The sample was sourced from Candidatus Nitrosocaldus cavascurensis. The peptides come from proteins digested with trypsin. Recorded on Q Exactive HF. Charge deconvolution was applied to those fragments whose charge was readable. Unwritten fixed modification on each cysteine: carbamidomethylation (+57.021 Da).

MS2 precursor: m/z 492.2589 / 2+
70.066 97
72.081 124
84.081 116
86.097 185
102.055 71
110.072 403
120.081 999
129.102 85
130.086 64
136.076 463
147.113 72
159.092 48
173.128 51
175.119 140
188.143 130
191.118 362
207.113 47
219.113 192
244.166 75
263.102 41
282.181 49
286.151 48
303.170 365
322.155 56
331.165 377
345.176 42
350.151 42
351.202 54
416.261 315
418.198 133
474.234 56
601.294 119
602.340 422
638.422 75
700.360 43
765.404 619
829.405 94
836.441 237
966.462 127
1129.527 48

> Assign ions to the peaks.
86.097 [imm L/I] | 120.081 [imm F] | 136.076 [imm Y] | 159.092 [imm W] | 175.119 [y1+] | 191.118 [a2+] | 219.113 [b2+] | 286.151 [y2-NH3+] | 322.155 [int(YW-CO)] | 350.151 [int(YW)] | 416.261 [y3+] | 602.340 [y4+] | 765.404 [y5+] | 836.441 [y6+]

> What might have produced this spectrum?
FAYWLQR
Certainty: 0.99

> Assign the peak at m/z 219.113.
m/z 219.113 = b2+; the first 2 residues (FA), charge 1+.